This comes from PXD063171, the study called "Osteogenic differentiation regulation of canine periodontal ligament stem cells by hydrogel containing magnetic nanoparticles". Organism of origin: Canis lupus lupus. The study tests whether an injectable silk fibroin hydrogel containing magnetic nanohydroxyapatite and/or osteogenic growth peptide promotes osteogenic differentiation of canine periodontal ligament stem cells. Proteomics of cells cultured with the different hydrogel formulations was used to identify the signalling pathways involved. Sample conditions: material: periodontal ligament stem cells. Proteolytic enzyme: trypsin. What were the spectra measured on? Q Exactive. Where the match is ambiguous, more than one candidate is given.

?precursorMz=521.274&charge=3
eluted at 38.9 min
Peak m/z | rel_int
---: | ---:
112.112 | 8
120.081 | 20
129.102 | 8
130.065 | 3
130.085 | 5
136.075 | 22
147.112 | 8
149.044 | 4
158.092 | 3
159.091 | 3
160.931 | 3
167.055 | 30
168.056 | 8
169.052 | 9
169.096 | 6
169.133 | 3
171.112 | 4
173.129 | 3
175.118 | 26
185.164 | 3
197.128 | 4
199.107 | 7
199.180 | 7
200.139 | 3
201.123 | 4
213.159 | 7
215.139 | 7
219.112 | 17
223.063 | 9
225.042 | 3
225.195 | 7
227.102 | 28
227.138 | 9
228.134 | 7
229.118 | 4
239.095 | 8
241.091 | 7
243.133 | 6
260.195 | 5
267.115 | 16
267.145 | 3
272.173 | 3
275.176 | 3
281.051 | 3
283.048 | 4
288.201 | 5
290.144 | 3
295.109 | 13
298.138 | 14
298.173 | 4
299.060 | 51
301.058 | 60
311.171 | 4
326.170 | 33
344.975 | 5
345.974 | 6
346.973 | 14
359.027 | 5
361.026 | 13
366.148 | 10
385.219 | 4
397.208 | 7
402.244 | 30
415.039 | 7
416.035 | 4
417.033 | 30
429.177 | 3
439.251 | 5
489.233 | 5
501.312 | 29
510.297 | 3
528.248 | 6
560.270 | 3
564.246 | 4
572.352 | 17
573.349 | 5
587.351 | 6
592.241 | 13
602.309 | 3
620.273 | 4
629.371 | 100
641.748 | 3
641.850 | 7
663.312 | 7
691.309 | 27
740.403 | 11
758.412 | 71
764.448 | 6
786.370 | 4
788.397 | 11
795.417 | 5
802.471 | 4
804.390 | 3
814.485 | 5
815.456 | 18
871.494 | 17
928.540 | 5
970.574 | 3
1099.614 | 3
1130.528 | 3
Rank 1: YMAPEVLEGAVNLR - 99%
Formula: C69H112N18O21S
Calculated mass: 1560.7970 Da
Explained intensity: 46%
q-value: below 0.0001
From protein: Bone morphogenetic protein receptor type-2 (BMPR2, A0A8C0RP89)
Order not fixed by the main ion series: Y1-M2
Peak assignments: 175.118 -> y1 +R, 288.201 -> y2 +L, 402.244 -> y3 +N, 501.312 -> y4 +V, 572.352 -> y5 +A, 629.371 -> y6 +G, 758.412 -> y7 +E, 871.494 -> y8 +L, 970.574 -> y9 +V, 1099.614 -> y10 +E, 295.109 -> b2 +YM, 366.148 -> b3 +A, 592.241 -> b5 +PE, 691.309 -> b6 +V, 804.390 -> b7 +L, 158.092 -> y1-NH3, 385.219 -> y3-NH3, 740.403 -> y7-H2O, 267.115 -> a2, 564.246 -> a5, 663.312 -> a6, 228.134 -> int GAV, 298.138 -> int APE, 326.170 -> int PEV, 397.208 -> int APEV, 429.177 -> int MAPE, 439.251 -> int PEVL, 136.075 -> immonium Y